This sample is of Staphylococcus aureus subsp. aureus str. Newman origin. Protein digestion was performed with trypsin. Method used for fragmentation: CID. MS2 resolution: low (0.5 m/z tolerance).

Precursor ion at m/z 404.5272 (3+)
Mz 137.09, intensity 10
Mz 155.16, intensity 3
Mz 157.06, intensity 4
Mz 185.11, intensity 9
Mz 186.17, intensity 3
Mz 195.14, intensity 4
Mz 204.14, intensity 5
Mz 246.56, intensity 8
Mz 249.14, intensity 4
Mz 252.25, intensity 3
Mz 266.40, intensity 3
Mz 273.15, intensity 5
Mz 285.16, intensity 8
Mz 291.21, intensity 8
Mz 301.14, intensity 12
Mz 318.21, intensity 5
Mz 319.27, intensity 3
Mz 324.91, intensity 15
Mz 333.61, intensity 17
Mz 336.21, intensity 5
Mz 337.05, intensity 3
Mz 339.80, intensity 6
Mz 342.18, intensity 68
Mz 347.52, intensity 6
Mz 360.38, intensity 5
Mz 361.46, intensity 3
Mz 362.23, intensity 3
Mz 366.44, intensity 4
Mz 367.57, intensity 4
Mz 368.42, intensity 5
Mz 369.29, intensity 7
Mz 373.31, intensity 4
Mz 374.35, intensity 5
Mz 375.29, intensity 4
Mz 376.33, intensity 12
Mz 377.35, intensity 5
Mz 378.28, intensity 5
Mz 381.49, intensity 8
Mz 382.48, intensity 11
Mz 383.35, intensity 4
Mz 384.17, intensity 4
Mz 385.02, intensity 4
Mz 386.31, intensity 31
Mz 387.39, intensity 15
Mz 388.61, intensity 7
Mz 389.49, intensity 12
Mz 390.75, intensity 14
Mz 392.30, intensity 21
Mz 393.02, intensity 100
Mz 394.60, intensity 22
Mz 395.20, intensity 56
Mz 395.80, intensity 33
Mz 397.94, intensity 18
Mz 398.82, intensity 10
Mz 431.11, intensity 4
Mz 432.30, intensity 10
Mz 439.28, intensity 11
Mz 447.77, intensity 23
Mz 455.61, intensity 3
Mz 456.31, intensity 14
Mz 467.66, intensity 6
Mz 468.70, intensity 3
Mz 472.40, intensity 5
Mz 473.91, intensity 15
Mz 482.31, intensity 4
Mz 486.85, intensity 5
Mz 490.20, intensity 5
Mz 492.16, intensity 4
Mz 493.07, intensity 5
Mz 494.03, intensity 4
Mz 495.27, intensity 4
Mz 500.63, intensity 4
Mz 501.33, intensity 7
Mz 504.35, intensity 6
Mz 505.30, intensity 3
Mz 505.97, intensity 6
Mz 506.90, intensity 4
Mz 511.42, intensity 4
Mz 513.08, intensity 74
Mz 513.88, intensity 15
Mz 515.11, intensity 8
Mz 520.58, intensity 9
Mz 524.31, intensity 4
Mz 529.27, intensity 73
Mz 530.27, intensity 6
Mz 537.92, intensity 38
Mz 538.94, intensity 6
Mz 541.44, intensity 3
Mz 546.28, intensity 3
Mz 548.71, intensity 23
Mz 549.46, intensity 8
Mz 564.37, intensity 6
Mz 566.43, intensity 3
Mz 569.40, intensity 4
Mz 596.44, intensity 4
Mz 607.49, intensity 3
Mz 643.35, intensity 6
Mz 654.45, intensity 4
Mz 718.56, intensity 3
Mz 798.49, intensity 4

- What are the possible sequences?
  HYLDNHNYK[Label:13C(6)15N(2)]
ID confidence: 99%
Alternatives: n/a

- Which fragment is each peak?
  529.27: b4 or b8^2; 342.18: y5^2; 537.92: y8^2; 386.31: a3; 456.31: y7^2; 390.75: b6^2 or y6-H2O^2; 301.14: b2; 137.09: y1-H2O; 432.30: y3; 643.35: b5; 318.21: y2; 155.16: y1

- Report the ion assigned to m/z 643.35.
  The m/z 643.35 peak is b5, meaning the first 5 residues (HYLDN), charge 1+.

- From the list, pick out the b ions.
  b2 and b5.

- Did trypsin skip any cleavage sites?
  Missed sites: 0.